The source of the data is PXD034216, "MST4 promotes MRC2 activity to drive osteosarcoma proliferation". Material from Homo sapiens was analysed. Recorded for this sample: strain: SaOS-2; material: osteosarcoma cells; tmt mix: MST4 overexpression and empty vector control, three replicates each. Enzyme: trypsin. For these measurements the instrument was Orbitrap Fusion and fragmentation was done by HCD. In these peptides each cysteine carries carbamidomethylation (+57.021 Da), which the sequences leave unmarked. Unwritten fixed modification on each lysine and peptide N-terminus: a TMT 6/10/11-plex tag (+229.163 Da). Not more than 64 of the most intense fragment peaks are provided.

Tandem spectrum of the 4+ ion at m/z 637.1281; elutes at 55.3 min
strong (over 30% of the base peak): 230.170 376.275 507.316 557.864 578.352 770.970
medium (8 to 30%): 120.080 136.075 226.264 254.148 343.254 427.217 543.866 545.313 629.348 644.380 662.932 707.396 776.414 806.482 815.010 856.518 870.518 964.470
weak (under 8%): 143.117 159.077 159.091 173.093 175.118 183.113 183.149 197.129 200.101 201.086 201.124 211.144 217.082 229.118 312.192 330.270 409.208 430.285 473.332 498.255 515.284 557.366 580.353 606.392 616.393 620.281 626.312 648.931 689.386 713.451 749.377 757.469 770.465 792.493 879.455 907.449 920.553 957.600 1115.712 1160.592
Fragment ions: 376.275 -> y1 +K, 507.316 -> y2 +M, 578.352 -> y3 +A, 707.396 -> y4 +E, 343.254 -> b1 +L, 430.285 -> b2 +S, 545.313 -> b3 +D, 644.380 -> b4 +V, 757.469 -> b5 +L, 557.864 -> b6++ +K, 606.392 -> b7++ +P, 662.932 -> b8++ +L, 713.451 -> b9++ +T, 770.970 -> b10++ +D, 806.482 -> b11++ +A, 870.518 -> b12++ +Q, 689.386 -> y4-H2O, 173.093 -> int. EA-CO, 183.149 -> int. PL-CO, 200.101 -> int. AQ, 201.086 -> int. EA, 201.124 -> int. VE-CO, 211.144 -> int. PL, 217.082 -> int. TD, 229.118 -> int. VE, 312.192 -> int. PLT, 427.217 -> int. PLTD, 498.255 -> int. PLTDA, 626.312 -> int. PLTDAQ, 230.170 -> whole tag
Peptide: LSDVLKPLTDAQVEAMK
ID confidence: firm
Close rivals: none close
PTMs: only the fixed ones; Monoisotopic mass: 2544.4805 Da; Mass error: +1.1 ppm; Explained intensity: 69%; Backbone bonds with an ion: 16 of 16; Neutral mass: 2544.483 Da; Residues the ladder does not order: none